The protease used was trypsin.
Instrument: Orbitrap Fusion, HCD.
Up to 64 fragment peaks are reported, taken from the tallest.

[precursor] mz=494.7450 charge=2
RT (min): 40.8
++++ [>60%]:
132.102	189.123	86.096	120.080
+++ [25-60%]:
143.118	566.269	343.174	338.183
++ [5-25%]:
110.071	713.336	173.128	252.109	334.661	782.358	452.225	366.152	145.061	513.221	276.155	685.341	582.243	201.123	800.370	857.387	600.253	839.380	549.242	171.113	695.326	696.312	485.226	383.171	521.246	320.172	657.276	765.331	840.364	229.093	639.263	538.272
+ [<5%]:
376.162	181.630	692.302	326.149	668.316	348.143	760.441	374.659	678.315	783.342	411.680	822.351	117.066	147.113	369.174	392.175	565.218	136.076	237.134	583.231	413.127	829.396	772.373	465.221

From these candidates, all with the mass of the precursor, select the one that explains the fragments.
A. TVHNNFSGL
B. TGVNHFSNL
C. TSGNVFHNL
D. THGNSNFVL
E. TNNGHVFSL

A.

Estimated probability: 99%
Ion assignments: imm L/I 86.096 | imm H 110.071 | int. SG-CO 117.066 | imm F 120.080 | y1 132.102 | int. SG 145.061 | y2-H2O 171.113 | a2 173.128 | y2 189.123 | b2 201.123 | int. NN 229.093 | int. VH 237.134 | int. HN 252.109 | y3 276.155 | b3-H2O 320.172 | b3 338.183 | int. HNN 366.152 | int. NNF 376.162 | b7-NH3^2 392.175 | b4 452.225 | int. VHNN 465.221 | int. HNNF 513.221 | a5 538.272 | b5-NH3 549.242 | b5 566.269 | a6 685.341 | b6-H2O 695.326 | b6-NH3 696.312 | b6 713.336 | a7 772.373 | b7-H2O 782.358 | b7-NH3 783.342 | b7 800.370 | a8 829.396 | b8-H2O 839.380 | b8-NH3 840.364 | b8 857.387